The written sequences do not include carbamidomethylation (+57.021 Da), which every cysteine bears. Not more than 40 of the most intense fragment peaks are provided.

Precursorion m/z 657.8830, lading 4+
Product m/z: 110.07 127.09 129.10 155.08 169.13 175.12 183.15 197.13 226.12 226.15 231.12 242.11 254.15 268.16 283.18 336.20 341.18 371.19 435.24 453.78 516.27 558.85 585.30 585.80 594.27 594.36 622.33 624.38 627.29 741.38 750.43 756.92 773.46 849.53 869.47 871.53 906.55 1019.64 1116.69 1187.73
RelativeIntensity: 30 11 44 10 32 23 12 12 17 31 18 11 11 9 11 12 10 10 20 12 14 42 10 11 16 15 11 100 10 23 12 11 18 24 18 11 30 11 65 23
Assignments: y1 (175.12); y6 (624.38); y8 (849.53); y9 (906.55); y9^2 (453.78); y10 (1019.64); y11 (1116.69); y11^2 (558.85); y12 (1187.73); y12^2 (594.36); y16^2 (773.46); y18^2 (871.53); b2 (226.15); b6 (622.33); b7 (750.43); b15^2 (756.92); b3-18 (336.20); b8-18 (869.47); b8-18^2 (435.24); int. GP-28 (127.09); int. GP (155.08); int. PV-28 (169.13); int. PV (197.13); int. PQ (226.12); int. PVG (254.15); int. VAP (268.16); int. GPK (283.18); Imm-H (110.07)
Hits:
1. KPQGPNKHPVGTTVAPLGPKPGPVVR (prob. 0.90)
Mods: none
Calculated mass: 2627.5024 Da
Bond coverage: 12 of 25

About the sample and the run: The sample: run type: standard. Method used for fragmentation: HCD. These are synthetic peptides, not a digest.